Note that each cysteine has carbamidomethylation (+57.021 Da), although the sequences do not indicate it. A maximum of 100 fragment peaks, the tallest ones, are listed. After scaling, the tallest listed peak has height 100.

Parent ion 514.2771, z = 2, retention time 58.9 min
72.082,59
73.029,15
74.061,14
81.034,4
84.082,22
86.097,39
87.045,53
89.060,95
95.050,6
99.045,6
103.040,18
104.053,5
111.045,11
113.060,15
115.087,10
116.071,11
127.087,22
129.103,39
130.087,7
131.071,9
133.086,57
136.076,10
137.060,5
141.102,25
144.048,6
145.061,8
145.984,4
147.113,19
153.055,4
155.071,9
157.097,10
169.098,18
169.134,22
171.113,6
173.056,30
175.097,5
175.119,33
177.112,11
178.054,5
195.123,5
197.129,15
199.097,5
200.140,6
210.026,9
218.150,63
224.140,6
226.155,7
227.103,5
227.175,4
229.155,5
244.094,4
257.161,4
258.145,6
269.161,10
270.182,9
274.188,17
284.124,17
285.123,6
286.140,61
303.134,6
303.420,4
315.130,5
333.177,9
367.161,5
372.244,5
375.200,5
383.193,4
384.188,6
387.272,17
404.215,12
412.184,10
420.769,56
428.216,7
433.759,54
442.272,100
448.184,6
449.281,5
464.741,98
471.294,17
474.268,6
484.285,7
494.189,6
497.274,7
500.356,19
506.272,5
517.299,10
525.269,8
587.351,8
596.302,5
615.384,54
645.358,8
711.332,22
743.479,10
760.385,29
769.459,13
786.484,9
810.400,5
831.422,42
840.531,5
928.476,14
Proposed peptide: VPADQLADAK, 0.99
Modifications: none
Formula: C44H74N12O16
Matched intensity: 33%
From protein: Cytochrome c domain-containing protein (NITINOP_1958, A0A0S4KZ06)
Residues: 34-43
Taxon: Candidatus Nitrospira
Neutral mass: 1026.540 Da
Fragment ions: y1+ = 147.113 | y2+ = 218.150 | y3+ = 333.177 | y4+ = 404.215 | y5+ = 517.299 | y6+ = 645.358 | y7+ = 760.385 | y8+ = 831.422 | y9+ = 928.476 | y9++ = 464.741 | b2+ = 197.129 | b4+ = 383.193 | b8+ = 810.400 | y1-H2O+ = 129.103 | y1-NH3+ = 130.087 | y2-H2O+ = 200.140 | a2+ = 169.134 | internal-PAD = 284.124 | internal-ADQ = 315.130 | internal-PADQ = 412.184 | internal-ADQL = 428.216 | internal-PADQL = 525.269 | internal-PADQLA = 596.302 | immonium V = 72.082 | immonium K-NH3 = 84.082 | immonium L/I = 86.097

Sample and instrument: Origin (species): Candidatus Nitrospira inopinata. Cleavage enzyme: trypsin. Precursors were fragmented using HCD; instrument: Q Exactive HF.